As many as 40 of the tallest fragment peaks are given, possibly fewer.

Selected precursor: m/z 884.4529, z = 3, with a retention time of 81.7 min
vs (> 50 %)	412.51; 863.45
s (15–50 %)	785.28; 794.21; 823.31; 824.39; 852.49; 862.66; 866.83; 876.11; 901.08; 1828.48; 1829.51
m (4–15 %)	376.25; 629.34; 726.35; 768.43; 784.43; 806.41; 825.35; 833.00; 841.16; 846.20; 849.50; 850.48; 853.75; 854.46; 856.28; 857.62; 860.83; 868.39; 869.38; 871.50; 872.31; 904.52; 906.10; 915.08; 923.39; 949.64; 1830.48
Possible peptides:
* [+42.0106]-AEPLK[+229.1629]EEDGEDGSAEPPGPVK[+229.1629] [0.90]
Chemical formula: C109[13C]8H185N25[15N]2O42 | Theoretical neutral mass: 2650.3380 Da | Error: -0.4 ppm | Explained intensity: 34% | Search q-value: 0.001 | Source protein: Mitogen-activated protein kinase 7 (MAPK7, Q13164) | Protein positions: 2-22 | Organism: Homo sapiens | Neutral mass: 2650.337 Da | Residues the ladder does not order: A1-E15, G18-V20
Matched peaks:
376.25 y1 +K[+229.1629]
629.34 y4 +GPV
726.35 y5 +P
823.31 y6 +P
412.51 y6++
1828.48 b15
915.08 b15++
824.39 y6 iso1

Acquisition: The sample was obtained from Homo sapiens. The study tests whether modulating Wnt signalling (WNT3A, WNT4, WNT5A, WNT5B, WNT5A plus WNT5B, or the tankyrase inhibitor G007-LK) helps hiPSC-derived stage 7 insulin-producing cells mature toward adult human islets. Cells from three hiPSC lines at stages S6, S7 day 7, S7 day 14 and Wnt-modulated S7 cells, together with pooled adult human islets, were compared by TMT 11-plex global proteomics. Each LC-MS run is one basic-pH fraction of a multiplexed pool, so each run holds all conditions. Sample details: run type: fraction series; material: hiPSC-derived pancreatic endocrine cells and adult pancreatic islets (mixed in TMT pool); extract: basic pH reversed-phase peptide fraction. The proteins had been digested by trypsin. Peptides were fragmented with CID and the spectra were recorded on Orbitrap Fusion. Low-resolution MS/MS; allow 0.5 m/z on fragment masses.